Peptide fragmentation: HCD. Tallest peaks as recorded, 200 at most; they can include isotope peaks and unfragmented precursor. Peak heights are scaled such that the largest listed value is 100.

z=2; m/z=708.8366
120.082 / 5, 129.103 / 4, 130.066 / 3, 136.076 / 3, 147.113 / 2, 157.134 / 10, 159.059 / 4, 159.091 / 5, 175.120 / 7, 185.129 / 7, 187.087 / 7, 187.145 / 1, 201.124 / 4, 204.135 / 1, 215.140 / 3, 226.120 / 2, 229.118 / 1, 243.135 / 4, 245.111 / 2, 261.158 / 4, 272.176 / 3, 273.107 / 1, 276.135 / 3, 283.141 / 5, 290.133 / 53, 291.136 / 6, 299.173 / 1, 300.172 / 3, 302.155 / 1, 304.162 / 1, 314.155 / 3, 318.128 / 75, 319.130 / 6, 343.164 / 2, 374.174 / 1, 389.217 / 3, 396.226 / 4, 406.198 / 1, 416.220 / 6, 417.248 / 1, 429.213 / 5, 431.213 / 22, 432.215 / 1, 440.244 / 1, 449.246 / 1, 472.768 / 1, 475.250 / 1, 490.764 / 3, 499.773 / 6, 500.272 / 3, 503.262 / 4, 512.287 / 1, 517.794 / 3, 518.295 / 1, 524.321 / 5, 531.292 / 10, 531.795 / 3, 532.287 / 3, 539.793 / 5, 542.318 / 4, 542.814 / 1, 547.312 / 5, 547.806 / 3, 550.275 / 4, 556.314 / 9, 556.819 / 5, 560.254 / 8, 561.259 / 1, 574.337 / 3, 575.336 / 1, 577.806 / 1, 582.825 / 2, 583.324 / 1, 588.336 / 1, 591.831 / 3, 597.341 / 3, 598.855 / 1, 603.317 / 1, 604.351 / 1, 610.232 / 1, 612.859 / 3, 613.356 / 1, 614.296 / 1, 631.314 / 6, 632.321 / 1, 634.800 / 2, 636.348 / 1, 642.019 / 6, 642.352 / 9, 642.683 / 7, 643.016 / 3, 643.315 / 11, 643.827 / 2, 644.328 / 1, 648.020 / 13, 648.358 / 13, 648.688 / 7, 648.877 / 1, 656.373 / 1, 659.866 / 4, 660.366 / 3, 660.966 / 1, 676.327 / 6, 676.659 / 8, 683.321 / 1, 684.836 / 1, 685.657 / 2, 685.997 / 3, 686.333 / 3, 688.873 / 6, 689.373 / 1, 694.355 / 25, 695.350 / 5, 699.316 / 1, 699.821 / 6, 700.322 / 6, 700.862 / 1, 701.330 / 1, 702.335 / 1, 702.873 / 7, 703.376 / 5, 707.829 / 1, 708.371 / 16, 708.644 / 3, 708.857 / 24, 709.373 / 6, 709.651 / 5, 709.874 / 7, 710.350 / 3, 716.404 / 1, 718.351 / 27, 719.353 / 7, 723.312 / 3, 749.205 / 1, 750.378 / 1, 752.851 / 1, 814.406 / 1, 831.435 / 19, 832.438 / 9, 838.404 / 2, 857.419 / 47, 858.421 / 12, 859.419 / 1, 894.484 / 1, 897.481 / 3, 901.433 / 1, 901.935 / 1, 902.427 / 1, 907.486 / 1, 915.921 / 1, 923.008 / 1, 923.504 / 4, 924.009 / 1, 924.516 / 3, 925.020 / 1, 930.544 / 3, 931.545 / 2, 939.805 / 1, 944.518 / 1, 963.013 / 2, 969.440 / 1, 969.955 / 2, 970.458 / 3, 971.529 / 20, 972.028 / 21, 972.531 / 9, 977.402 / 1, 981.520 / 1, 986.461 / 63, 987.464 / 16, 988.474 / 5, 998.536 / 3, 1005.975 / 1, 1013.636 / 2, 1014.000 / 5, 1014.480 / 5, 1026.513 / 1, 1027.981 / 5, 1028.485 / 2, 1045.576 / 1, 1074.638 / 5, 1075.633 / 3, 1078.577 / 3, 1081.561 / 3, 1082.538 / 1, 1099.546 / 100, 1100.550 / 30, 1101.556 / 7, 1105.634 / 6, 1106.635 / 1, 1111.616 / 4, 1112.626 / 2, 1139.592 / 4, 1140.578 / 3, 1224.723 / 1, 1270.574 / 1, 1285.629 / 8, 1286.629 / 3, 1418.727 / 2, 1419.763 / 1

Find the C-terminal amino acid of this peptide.
Residue: arginine (R).

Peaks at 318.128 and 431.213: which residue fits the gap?
They sit 113.085 apart, and that matches leucine or isoleucine (L/I) (residue mass 113.084).

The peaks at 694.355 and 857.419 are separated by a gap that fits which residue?
Gap 163.064: tyrosine (Y), residue mass 163.063.

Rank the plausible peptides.
MWLEYYNLER, 0.99

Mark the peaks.
136.076 immonium Y
159.091 immonium W
175.120 y1
215.140 int. LE-CO
243.135 int. LE
272.176 int. WL-CO
290.133 a2
291.136 a2 isotope
300.172 int. WL
304.162 y2
318.128 b2
319.130 b2 isotope
406.198 int. LEY
417.248 y3
429.213 y6++
431.213 b3
432.215 b3 isotope
531.292 y4
550.275 y8++
560.254 b4
561.259 b4 isotope
634.800 y9-NH3++
643.315 y9++
694.355 y5
700.322 p-NH3++
857.419 y6
858.421 y6 isotope
859.419 y6 2nd isotope
969.440 y7-NH3
986.461 y7
987.464 y7 isotope
988.474 y7 2nd isotope
1099.546 y8
1100.550 y8 isotope
1101.556 y8 2nd isotope
1285.629 y9
1286.629 y9 isotope